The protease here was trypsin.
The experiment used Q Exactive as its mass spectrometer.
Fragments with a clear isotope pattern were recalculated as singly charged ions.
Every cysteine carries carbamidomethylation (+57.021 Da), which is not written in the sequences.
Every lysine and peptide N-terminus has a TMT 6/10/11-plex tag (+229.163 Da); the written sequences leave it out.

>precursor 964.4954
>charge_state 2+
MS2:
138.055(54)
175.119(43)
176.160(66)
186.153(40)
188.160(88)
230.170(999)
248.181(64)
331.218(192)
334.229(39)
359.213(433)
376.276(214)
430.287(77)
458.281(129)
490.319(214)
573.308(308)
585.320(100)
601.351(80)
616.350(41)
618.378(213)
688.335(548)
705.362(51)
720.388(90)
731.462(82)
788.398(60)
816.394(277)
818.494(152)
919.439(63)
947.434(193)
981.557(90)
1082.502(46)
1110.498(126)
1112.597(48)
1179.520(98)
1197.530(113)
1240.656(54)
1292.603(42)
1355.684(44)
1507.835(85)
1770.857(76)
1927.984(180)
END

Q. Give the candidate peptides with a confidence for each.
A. EVDDQMYSIQNK (prob. 99%)

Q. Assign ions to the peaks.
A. 376.276 = y1 +K | 490.319 = y2 +N | 618.378 = y3 +Q | 731.462 = y4 +I | 818.494 = y5 +S | 981.557 = y6 +Y | 1112.597 = y7 +M | 1240.656 = y8 +Q | 1355.684 = y9 +D | 359.213 = b1 +E | 458.281 = b2 +V | 573.308 = b3 +D | 688.335 = b4 +D | 816.394 = b5 +Q | 947.434 = b6 +M | 1110.498 = b7 +Y | 1197.530 = b8 +S | 601.351 = y3-NH3 | 1179.520 = b8-H2O | 1292.603 = b9-H2O | 331.218 = a1 | 430.287 = a2 | 788.398 = a5 | 919.439 = a6 | 1082.502 = a7 | 1927.984 = parent | 230.170 = intact tag